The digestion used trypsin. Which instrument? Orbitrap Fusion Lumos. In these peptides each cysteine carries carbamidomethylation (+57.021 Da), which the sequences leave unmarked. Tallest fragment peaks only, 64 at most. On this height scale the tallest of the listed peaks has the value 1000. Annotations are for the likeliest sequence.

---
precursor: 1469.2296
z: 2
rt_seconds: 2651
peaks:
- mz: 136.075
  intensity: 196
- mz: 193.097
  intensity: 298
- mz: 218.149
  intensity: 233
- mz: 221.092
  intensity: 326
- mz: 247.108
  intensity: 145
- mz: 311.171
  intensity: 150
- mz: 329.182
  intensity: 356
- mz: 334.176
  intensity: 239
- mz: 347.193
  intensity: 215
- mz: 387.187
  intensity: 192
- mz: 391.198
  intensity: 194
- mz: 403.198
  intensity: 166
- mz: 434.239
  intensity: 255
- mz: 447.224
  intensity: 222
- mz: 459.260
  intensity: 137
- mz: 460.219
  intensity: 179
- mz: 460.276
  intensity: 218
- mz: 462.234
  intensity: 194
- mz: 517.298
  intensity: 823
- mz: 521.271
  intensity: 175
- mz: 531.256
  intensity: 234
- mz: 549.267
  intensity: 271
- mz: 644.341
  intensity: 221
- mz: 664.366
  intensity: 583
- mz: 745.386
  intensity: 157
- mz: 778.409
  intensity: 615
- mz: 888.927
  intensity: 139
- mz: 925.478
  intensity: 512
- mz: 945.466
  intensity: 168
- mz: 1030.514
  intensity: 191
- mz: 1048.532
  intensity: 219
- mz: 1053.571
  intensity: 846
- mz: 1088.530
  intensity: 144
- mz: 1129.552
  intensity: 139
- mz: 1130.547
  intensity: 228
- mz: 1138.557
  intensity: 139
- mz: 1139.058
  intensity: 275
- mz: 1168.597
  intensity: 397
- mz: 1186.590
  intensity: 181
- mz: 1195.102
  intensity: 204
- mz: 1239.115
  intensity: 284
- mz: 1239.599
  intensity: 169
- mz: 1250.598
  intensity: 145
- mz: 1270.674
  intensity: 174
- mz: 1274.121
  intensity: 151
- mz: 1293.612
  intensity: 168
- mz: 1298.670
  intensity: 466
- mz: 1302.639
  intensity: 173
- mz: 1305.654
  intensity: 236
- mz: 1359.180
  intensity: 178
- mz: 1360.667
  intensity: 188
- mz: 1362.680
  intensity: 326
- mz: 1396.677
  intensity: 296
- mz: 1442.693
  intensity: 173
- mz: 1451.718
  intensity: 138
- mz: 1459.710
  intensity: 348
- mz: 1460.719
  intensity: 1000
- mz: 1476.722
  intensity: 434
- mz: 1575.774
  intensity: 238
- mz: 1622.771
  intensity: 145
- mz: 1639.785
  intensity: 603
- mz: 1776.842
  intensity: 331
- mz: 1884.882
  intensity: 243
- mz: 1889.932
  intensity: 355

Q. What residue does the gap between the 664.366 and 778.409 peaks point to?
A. They sit 114.043 apart, and that matches asparagine (N) (residue mass 114.043).

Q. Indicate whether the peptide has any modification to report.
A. Nope.

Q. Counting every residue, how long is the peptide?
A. Peptide length = 27 residues.

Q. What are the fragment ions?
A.
- y2, 218.149
- y3, 347.193
- y4, 460.276
- y5, 517.298
- y6, 664.366
- y7, 778.409
- y8, 925.478
- y9, 1053.571
- y10, 1168.597
- y11, 1305.654
- y12, 1362.680
- y13, 1476.722
- y14, 1639.785
- y15, 1776.842
- y15^2, 888.927
- y16, 1889.932
- y16^2, 945.466
- y20^2, 1138.557
- y21^2, 1195.102
- y23^2, 1274.121
- y24^2, 1302.639
- y25^2, 1359.180
- b2, 221.092
- b3, 334.176
- b4, 391.198
- b5, 462.234
- b6, 549.267
- b11, 1048.532
- b13, 1298.670
- b15, 1575.774
- b18, 1884.882
- b23^2, 1239.599
- b25^2, 1360.667
- y3-H2O, 329.182
- y14-NH3, 1622.771
- y20-H2O^2, 1129.552
- y21-NH3^2, 1186.590
- b6-H2O, 531.256
- b7-H2O, 644.341
- b8-H2O, 745.386
- b11-H2O, 1030.514
- a2, 193.097
- a5, 434.239
- a6, 521.271
- a13, 1270.674
- precursor-NH3^2, 1460.719
- int. TGLD, 387.187
- int. FGLE, 447.224
- immonium Y, 136.075
- y20^2 isotope, 1139.058

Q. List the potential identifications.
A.
- GYLGASLTGLDLHYNGHDKFNFGLEAK [99%]